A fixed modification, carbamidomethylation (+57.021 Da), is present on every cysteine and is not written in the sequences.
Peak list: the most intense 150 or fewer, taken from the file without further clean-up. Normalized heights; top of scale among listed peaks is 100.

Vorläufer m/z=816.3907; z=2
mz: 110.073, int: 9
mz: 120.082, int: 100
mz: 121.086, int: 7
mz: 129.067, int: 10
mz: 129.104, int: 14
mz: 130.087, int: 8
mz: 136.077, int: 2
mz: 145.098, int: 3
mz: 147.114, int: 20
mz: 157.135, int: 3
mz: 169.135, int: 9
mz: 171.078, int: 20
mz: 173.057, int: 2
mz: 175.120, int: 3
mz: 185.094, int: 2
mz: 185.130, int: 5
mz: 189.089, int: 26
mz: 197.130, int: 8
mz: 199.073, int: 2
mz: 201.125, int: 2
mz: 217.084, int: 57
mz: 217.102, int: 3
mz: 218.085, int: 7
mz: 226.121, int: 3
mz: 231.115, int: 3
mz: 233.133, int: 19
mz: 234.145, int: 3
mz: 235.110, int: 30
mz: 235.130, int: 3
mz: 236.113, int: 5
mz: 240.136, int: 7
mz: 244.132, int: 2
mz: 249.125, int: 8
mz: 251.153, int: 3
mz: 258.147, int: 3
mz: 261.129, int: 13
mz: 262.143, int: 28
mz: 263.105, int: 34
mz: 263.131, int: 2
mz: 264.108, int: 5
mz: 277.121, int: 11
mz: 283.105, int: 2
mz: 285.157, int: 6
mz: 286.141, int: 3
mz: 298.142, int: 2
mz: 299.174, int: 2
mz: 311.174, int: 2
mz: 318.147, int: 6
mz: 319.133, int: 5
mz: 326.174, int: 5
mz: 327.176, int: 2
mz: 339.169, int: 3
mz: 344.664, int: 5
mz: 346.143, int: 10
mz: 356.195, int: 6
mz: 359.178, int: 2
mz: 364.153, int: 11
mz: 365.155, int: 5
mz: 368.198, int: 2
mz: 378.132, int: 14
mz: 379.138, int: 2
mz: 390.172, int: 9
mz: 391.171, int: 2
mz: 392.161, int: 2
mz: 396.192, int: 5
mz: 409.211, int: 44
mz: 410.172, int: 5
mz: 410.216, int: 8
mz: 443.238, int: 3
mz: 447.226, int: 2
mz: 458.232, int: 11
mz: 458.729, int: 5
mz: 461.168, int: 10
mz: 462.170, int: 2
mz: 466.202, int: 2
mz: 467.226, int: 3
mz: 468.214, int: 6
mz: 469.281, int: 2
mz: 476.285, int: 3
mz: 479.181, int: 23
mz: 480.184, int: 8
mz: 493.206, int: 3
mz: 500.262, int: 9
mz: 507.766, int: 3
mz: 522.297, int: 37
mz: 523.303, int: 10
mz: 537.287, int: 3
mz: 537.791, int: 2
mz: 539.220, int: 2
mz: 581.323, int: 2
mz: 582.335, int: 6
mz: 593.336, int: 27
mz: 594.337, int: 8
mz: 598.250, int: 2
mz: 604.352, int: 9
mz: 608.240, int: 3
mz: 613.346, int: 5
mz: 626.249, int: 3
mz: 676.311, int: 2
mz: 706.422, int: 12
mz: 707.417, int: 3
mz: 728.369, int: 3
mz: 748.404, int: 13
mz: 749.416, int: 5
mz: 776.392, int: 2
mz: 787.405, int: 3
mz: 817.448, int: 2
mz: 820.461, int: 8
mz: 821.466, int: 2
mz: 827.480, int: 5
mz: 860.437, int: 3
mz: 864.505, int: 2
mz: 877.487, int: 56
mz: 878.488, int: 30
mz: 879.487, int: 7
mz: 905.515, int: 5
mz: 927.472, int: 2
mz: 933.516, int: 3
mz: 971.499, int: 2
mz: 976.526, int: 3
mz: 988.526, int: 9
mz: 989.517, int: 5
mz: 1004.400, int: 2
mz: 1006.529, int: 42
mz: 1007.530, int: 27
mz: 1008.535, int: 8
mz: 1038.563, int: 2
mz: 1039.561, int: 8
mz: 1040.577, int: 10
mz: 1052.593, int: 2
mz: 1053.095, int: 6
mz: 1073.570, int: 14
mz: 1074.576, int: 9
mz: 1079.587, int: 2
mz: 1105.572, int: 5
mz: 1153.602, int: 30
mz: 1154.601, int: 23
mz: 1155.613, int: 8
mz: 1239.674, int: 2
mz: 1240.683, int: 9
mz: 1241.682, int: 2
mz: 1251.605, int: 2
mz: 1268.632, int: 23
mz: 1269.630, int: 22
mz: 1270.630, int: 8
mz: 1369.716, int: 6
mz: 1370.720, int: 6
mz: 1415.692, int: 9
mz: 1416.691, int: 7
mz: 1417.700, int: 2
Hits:
1. TDFDFEGNLALFDK	very strong
Monoisotopic mass: 1630.7515 Da
Precursor error: +9.4 ppm
Intensity explained: 70%
Backbone bonds with an ion: 12 of 13
Protein: Enhancer of mRNA-decapping protein 3 (EDC3, Q96F86)
Residues whose order the peaks leave open: T1-D2
Interpreted peaks: 120.08 immonium F | 121.09 immonium F 13C | 129.10 y1-H2O | 130.09 y1-NH3 | 147.11 y1 | 157.14 int(LA-CO) | 185.13 int(LA) | 189.09 a2 | 199.07 b2-H2O | 217.08 b2 | 218.09 b2 13C | 235.11 int(DF-CO) | 236.11 int(DF-CO) 13C | 244.13 y2-H2O | 249.13 int(FE-CO) | 262.14 y2 | 263.11 int(DF) | 264.11 int(DF) 13C | 277.12 int(FE) | 285.16 int(GNL) | 299.17 int(NLA) | 346.14 b3-H2O | 356.20 int(GNLA) | 364.15 b3 | 365.16 b3 13C | 378.13 int(DFD) | 379.14 int(DFD) 13C | 409.21 y3 | 410.17 int(FDF) | 410.22 y3 13C | 447.23 int(ALFD) | 461.17 b4-H2O | 462.17 b4-H2O 13C | 479.18 b4 | 480.18 b4 13C | 522.30 y4 | 523.30 y4 13C | 539.22 int(FDFE) | 593.34 y5 | 594.34 y5 13C | 608.24 b5-H2O | 626.25 b5 | 706.42 y6 | 820.46 y7 | 821.47 y7 13C | 877.49 y8 | 878.49 y8 13C | 879.49 y8 13C2 | 988.53 y9-H2O | 1006.53 y9 | 1007.53 y9 13C | 1008.54 y9 13C2 | 1153.60 y10 | 1154.60 y10 13C | 1155.61 y10 13C2 | 1251.61 y11-NH3 | 1268.63 y11 | 1269.63 y11 13C | 1270.63 y11 13C2 | 1415.69 y12 | 1416.69 y12 13C | 1417.70 y12 13C2

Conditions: Sample species: Homo sapiens. Acquired with HCD fragmentation.